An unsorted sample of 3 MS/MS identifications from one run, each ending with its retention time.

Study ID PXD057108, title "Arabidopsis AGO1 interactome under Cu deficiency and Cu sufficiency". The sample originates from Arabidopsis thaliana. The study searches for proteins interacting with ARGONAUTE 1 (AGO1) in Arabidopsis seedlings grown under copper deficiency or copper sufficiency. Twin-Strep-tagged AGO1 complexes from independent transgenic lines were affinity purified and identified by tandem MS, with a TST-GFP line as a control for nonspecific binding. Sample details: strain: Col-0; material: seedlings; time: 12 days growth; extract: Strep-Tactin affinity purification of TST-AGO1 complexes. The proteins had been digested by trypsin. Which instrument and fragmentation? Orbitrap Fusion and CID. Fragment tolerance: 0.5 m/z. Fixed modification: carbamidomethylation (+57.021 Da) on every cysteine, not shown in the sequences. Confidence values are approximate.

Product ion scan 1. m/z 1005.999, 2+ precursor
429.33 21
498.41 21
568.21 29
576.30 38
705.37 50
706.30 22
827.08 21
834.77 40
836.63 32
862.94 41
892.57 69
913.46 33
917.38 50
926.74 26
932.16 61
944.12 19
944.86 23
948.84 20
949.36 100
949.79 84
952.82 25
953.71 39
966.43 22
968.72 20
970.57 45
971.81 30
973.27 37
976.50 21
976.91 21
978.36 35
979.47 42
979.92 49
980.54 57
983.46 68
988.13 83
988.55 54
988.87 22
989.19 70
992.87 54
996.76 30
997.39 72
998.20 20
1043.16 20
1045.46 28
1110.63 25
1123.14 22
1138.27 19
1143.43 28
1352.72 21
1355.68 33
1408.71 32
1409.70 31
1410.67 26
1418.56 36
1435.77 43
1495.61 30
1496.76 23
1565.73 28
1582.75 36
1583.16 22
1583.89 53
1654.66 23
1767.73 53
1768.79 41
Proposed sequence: GTQAASSGGNALQYEFGKPK
How sure: 99%
Assigned peaks: 429.33 (y(4) or b(5)), 576.30 (y(5)), 705.37 (y(6)), 706.30 (y(6) isotope), 862.94 (y(17)++), 968.72 (y(19)-H2O++), 1143.43 (b(13)), 1408.71 (y(13)), 1409.70 (y(13) isotope), 1435.77 (b(15)), 1495.61 (y(14)), 1496.76 (y(14) isotope), 1565.73 (b(16)-NH3 or y(15)-NH3), 1582.75 (y(15)), 1767.73 (b(18)), 1768.79 (b(18) isotope)
Elution time: 38.7 minutes

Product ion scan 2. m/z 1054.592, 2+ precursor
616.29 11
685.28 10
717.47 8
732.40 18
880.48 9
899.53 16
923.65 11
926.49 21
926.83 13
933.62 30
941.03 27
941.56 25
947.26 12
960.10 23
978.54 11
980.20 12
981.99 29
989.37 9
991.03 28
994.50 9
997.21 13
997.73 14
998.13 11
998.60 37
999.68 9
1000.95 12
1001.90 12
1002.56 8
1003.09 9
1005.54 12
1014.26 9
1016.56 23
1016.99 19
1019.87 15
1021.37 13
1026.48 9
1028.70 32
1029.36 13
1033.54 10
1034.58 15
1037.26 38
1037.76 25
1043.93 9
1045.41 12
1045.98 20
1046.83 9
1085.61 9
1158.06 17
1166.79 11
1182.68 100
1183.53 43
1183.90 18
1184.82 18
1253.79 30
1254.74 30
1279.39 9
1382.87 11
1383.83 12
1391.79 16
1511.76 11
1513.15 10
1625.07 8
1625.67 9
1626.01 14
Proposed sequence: NQKLLEEAPSPALTAELRK
How sure: 99%
Assigned peaks: 616.29 (y(5)), 717.47 (y(6)), 926.49 (b(8)), 933.62 (y(17)++), 997.73 (y(18)++), 998.60 (y(9)), 999.68 (y(9) isotope), 1005.54 (b(9)-H2O), 1085.61 (y(10)), 1182.68 (y(11)), 1183.53 (y(11) isotope), 1253.79 (y(12)), 1382.87 (y(13)), 1391.79 (b(13)), 1511.76 (y(14))
Elution time: 44.6 minutes

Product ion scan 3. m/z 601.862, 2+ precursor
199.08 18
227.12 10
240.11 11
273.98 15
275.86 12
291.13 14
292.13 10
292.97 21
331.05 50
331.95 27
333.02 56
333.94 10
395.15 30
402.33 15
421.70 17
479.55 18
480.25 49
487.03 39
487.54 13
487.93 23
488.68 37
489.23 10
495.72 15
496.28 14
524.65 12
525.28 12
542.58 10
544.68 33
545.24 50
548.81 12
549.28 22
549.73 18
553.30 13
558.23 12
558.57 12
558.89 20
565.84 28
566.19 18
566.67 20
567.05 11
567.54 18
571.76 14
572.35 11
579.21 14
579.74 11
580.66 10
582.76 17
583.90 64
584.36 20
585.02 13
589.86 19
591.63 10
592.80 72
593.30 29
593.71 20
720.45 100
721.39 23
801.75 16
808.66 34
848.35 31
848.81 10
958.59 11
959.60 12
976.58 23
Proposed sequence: ILQKPIDTFK
How sure: 99%
Assigned peaks: 199.08 (a(2)), 227.12 (b(2)), 395.15 (y(3)), 488.68 (y(8)++), 545.24 (y(9)++), 592.80 (p-H2O++), 720.45 (y(6)), 721.39 (y(6) isotope), 808.66 (b(7)), 848.35 (y(7)), 958.59 (y(8)-H2O), 959.60 (y(8)-NH3), 976.58 (y(8))
Elution time: 37.4 minutes